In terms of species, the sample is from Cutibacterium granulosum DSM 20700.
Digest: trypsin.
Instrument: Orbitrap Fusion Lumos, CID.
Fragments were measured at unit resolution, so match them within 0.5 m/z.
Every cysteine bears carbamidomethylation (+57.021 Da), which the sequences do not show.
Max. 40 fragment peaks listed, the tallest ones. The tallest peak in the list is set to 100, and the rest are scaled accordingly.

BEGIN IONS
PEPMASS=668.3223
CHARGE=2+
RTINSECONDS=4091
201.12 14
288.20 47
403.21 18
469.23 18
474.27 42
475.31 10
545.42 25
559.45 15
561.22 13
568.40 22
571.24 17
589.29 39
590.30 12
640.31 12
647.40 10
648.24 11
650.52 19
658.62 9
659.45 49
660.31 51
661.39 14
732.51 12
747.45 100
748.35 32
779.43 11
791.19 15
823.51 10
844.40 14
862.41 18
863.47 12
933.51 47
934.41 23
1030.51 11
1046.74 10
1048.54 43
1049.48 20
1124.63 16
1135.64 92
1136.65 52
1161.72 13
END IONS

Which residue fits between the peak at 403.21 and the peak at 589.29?
With a residue mass of 186.08, tryptophan (W) matches the gap of 186.08.

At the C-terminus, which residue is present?
Residue: arginine (R).

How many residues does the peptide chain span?
Length: 11 residues.

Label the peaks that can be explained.
474.27: y(3) +WLR
545.42: y(4) +A
660.31: y(5) +D
747.45: y(6) +S
933.51: y(7) +W
1048.54: y(8) +D
1135.64: y(9) +S
568.40: y(9) 2+
201.12: b(2) +SL
403.21: b(4) +SD
589.29: b(5) +W
862.41: b(8) +SDA
559.45: y(9)-H2O 2+
571.24: b(5)-H2O
844.40: b(8)-H2O
288.20: y(2) or b(3)
1030.51: b(9)-H2O or y(8)-H2O
659.45: parent-H2O 2+
475.31: y(3) isotope
590.30: b(5) isotope
661.39: y(5) isotope
748.35: y(6) isotope
863.47: b(8) isotope
934.41: y(7) isotope
1049.48: y(8) isotope
1136.65: y(9) isotope

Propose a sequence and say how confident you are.
SLSDWSDAWLR (prob. 0.99)

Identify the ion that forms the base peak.
m/z 747.45: y(6), the last 6 residues (SDAWLR), charge 1+.